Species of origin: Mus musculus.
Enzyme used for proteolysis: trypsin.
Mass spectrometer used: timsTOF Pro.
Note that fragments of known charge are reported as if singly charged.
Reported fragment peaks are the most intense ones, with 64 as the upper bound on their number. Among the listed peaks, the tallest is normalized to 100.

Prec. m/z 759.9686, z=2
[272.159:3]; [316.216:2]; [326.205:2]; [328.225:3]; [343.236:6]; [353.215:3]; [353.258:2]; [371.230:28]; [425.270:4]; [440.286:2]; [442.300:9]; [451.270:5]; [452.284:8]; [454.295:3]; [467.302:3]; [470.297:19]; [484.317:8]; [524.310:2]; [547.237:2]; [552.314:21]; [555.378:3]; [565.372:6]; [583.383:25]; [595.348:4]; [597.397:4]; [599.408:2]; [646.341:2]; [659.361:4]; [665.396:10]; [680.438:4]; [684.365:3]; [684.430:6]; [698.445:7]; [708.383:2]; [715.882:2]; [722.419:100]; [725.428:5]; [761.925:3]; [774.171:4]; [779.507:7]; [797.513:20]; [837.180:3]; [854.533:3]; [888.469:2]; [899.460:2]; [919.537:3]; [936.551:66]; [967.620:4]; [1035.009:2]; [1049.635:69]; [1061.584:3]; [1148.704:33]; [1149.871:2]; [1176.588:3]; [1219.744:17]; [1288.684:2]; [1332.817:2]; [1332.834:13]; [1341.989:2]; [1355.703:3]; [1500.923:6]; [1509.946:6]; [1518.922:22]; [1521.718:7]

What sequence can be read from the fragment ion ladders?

For precursor m/z 759.9686 and charge 2+: neutral mass 1517.923 Da.

Take water plus a proton (19.018) as the start and read the y series from the C-terminus:
y ion 451.270: +432.252 = an unassigned stretch
y ion 552.314: +101.044 = T
y ion 665.396: +113.082 = L/I
y ion 722.419: +57.023 = G
y ion 936.551: +214.132 = tentatively L/I + T, order unknown
y ion 1049.635: +113.084 = L/I
y ion 1148.704: +99.069 = V
y ion 1219.744: +71.040 = A
y ion 1332.817: +113.073 = L/I
Going from the last y ion to the whole peptide (MH+): 186.11 = tentatively S + V, order unknown

Reading the b ions from the N-terminus, with a proton (1.007) as the start:
b ion 371.230: +370.223 = an unassigned stretch
b ion 470.297: +99.067 = V
b ion 583.383: +113.086 = L/I
b ion 797.513: +214.130 = tentatively L/I + T, order unknown
b ion 854.533: +57.020 = G
b ion 967.620: +113.087 = L/I

Combined: [186.11]LAVL[214.130]GLT[432.252]. These steps give only the mass of each gap. L is written for L/I.

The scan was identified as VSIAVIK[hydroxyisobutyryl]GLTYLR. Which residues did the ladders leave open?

- VS: calculated 186.100, observed 186.11
- K[hydroxyisobutyryl]: calculated 214.132, observed 214.130
- YLR: calculated 432.249, observed 432.252
Total: 1517.918 Da calculated, 1517.923 Da from the precursor.

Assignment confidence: 90%
Explained peaks: 451.270 = y3 | 552.314 = y4 | 665.396 = y5 | 722.419 = y6 | 936.551 = y7 | 1049.635 = y8 | 1148.704 = y9 | 1219.744 = y10 | 1332.817 = y11 | 371.230 = b4 | 470.297 = b5 | 583.383 = b6 | 797.513 = b7 | 854.533 = b8 | 967.620 = b9 | 484.317 = b9(2+) | 353.215 = b4-H2O | 452.284 = b5-H2O | 565.372 = b6-H2O | 779.507 = b7-H2O | 343.236 = a4 | 442.300 = a5 | 1518.922 = parent | 272.159 = K[hydroxyisobutyryl]G internal | 328.225 = IK[hydroxyisobutyryl] internal